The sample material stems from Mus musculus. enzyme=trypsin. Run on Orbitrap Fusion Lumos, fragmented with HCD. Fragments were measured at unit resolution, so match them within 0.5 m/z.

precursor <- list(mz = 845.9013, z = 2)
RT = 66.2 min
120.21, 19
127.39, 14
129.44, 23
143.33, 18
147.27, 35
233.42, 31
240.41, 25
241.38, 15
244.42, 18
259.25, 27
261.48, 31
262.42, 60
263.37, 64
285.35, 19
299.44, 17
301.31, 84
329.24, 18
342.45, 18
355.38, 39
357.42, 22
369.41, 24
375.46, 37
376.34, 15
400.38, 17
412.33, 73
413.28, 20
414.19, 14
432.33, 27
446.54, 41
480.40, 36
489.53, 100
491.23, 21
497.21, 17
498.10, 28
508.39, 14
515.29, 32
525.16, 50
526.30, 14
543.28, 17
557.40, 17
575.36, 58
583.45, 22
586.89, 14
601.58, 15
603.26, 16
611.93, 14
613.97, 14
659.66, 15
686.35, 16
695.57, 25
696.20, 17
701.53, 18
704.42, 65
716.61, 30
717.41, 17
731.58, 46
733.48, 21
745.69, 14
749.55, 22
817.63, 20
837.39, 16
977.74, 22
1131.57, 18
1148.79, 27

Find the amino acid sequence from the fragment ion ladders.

The precursor at m/z 845.9013 with charge 2+ has a neutral mass of 1689.788 Da.

Stepping through the y ions from the C-terminus, beginning from water plus a proton (19.018):
y1 147.27: +128.25 = K/Q
y2 262.42: +115.15 = D
y3 375.46: +113.04 = L/I
y4 446.54: +71.08 = A
y5 575.36: +128.82 = E
y6 704.42: +129.06 = E
y7 817.63: +113.21 = L/I
y8 977.74: +160.11 = C(+57.02)
y(n) 1148.79: +171.05 = possibly G + N (order not shown)
From the last y ion to the intact peptide (MH+): 542.01 = an unassigned stretch

The b series goes from the N-terminus, and its starting value is a proton (1.007):
b2 259.25: +258.24 = a mass that would fit E + E
b(n) 543.28: +284.03 = possibly F + H, or H + M(+15.99), or K/Q + R (order not shown)

The steps fix <gap 258.24><gap 284.03><gap 171.05>C(cam)LEEALD(K/Q), where a mass stands for residues that they leave open. L stands for leucine or isoleucine, which have the same mass.

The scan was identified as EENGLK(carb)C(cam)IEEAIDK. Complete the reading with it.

258.24: EE, 258.085 by calculation
284.03: NGL, 284.148 by calculation
171.05: K(carb), 171.101 by calculation
The whole peptide comes to 1689.788 Da, against 1689.788 measured.

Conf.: good, 90%
Annotation: 147.27 is y1 | 262.42 is y2 | 375.46 is y3 | 446.54 is y4 | 575.36 is y5 | 704.42 is y6 | 817.63 is y7 | 977.74 is y8 | 489.53 is y8++ | 1148.79 is y9 | 259.25 is b2 | 543.28 is b5 | 357.42 is y3-H2O | 557.40 is y5-H2O | 355.38 is b3-H2O | 412.33 is b4-H2O | 837.39 is p-H2O++